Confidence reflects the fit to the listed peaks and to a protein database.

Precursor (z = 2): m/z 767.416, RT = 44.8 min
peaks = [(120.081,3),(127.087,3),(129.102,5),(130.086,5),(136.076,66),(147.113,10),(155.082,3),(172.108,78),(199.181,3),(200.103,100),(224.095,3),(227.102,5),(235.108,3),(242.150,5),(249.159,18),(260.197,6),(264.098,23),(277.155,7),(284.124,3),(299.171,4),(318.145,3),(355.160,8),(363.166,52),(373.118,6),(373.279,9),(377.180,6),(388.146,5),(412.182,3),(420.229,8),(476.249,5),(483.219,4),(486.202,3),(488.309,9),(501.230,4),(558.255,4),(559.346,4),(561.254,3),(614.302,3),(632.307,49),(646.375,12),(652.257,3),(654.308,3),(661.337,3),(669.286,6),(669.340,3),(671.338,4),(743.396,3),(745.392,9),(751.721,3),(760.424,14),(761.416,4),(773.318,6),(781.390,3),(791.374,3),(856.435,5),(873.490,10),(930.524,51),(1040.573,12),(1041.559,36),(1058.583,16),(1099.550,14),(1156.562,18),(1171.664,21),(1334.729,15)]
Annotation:
y1-18: 129.102
y1-17: 130.086
immonium Y: 136.076
y1: 147.113
a2: 172.108
b2: 200.103
internal AY: 235.108
internal LQ: 242.150
internal YL-28: 249.159
y2: 260.197
internal YL: 277.155
internal LQG: 299.171
b3: 363.166
y3: 373.279
internal NSAD: 388.146
b4: 476.249
y4: 488.309
y5: 559.346
y6: 646.375
b6: 661.337
y7-17: 743.396
y7: 760.424
y9: 930.524
y10-18: 1040.573
y10-17: 1041.559
y10: 1058.583
y11: 1171.664
y12: 1334.729
Call: (+57.02)-AAYLQGLNSADLLK
Posterior probability: 70%
Precursor neutral mass: 1532.817 Da

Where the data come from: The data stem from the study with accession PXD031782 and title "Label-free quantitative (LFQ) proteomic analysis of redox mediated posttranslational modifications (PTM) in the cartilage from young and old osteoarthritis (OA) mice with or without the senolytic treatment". Sampled organism(s): Mus musculus. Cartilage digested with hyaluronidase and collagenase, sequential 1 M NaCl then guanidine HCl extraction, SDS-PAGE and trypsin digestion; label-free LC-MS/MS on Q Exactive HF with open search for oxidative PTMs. Experimental condition: strain: C57BL/6; material: knee joint cartilage; health: osteoarthritis (anterior cruciate ligament transection). The digesting enzyme was trypsin. The spectra were recorded on Q Exactive HF.